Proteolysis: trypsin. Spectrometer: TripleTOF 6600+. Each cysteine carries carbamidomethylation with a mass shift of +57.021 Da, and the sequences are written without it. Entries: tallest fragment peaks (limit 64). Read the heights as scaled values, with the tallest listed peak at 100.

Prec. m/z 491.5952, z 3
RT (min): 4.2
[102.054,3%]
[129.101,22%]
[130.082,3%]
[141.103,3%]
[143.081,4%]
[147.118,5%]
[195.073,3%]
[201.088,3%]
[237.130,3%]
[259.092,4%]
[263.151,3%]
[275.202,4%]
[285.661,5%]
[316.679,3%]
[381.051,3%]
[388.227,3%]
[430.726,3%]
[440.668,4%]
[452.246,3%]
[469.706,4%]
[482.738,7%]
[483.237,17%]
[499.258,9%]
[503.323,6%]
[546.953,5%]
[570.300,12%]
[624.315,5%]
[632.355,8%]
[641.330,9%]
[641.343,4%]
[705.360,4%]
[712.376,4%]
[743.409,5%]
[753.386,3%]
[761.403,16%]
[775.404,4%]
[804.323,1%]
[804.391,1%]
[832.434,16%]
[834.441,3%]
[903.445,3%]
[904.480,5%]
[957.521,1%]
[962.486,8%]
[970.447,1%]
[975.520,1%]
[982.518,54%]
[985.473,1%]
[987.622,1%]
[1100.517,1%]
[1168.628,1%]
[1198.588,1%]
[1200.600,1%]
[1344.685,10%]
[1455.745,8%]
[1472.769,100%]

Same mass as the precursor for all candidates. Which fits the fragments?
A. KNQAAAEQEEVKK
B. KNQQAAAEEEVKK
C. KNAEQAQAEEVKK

B, that is, KNQQAAAEEEVKK.

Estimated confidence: 0.99
Peak labels:
- imm. E, 102.054
- y1-H2O, 129.101
- y5(2+), 316.679
- y8(2+), 452.246
- b4, 499.258
- y4, 503.323
- b5, 570.300
- b6-NH3, 624.315
- y5, 632.355
- b6, 641.343
- b7, 712.376
- y6, 761.403
- y7, 832.434
- b9, 970.447
- b11, 1198.588
- y12, 1344.685
- prec, 1472.769